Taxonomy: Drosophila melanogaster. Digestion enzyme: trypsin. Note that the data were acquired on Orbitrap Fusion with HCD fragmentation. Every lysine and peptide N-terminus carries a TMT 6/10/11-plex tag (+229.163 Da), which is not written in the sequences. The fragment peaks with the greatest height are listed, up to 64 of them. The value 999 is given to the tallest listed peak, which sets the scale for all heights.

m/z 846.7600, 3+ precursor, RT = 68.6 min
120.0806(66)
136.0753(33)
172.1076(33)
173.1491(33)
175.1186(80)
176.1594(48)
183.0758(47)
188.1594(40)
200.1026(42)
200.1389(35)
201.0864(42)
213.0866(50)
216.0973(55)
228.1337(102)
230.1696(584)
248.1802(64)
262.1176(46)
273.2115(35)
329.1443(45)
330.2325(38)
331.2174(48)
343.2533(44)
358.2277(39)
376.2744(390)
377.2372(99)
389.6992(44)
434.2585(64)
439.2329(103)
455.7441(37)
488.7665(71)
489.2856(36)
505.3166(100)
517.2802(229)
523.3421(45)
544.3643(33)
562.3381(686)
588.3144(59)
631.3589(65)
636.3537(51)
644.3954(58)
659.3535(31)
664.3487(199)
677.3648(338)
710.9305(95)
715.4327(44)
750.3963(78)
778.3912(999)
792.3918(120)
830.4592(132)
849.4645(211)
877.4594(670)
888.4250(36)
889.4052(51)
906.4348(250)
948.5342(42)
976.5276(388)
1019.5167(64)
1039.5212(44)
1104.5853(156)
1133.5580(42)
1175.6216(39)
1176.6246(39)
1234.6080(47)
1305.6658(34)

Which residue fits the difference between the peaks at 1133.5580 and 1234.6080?
The interval measures 101.0500 and matches threonine (T), residue mass 101.0477.

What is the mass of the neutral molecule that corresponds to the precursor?
2537.258 Da, calculated as (m/z − 1.00728) × 3.

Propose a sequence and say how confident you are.
TGEFNVVQAETNINDDGEK
Chance of being right: 99%

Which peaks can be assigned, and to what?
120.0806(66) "imm. F"
136.0753(33) "n/a"
172.1076(33) "QA-CO internal"
173.1491(33) "n/a"
175.1186(80) "n/a"
176.1594(48) "n/a"
183.0758(47) "AE-H2O internal"
188.1594(40) "n/a"
200.1026(42) "QA internal"
200.1389(35) "VQ-CO internal"
201.0864(42) "AE internal"
213.0866(50) "n/a"
216.0973(55) "TN internal"
228.1337(102) "VQ internal"
230.1696(584) "tag ion"
248.1802(64) "n/a"
262.1176(46) "FN internal"
273.2115(35) "n/a"
329.1443(45) "QAE internal"
330.2325(38) "n/a"
331.2174(48) "b1"
343.2533(44) "n/a"
358.2277(39) "n/a"
376.2744(390) "y1"
377.2372(99) "n/a"
389.6992(44) "n/a"
434.2585(64) "n/a"
439.2329(103) "n/a"
455.7441(37) "n/a"
488.7665(71) "n/a"
489.2856(36) "a3"
505.3166(100) "y2"
517.2802(229) "b3"
523.3421(45) "n/a"
544.3643(33) "n/a"
562.3381(686) "y3"
588.3144(59) "n/a"
631.3589(65) "n/a"
636.3537(51) "a4"
644.3954(58) "n/a"
659.3535(31) "y4-H2O"
664.3487(199) "b4"
677.3648(338) "y4"
710.9305(95) "n/a"
715.4327(44) "n/a"
750.3963(78) "a5"
778.3912(999) "b5"
792.3918(120) "y5"
830.4592(132) "n/a"
849.4645(211) "a6"
877.4594(670) "b6"
888.4250(36) "y6-H2O"
889.4052(51) "y6-NH3"
906.4348(250) "y6"
948.5342(42) "a7"
976.5276(388) "b7"
1019.5167(64) "y7"
1039.5212(44) "n/a"
1104.5853(156) "b8"
1133.5580(42) "y8"
1175.6216(39) "b9"
1176.6246(39) "b9 iso1"
1234.6080(47) "y9"
1305.6658(34) "n/a"

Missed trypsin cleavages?
No site was missed.

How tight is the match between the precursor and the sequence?
Theoretical m/z = 846.7623, thus error = -2.7 ppm.

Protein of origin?
GEO09167p1 (Nph, Q9VAC4), residues 49 to 67.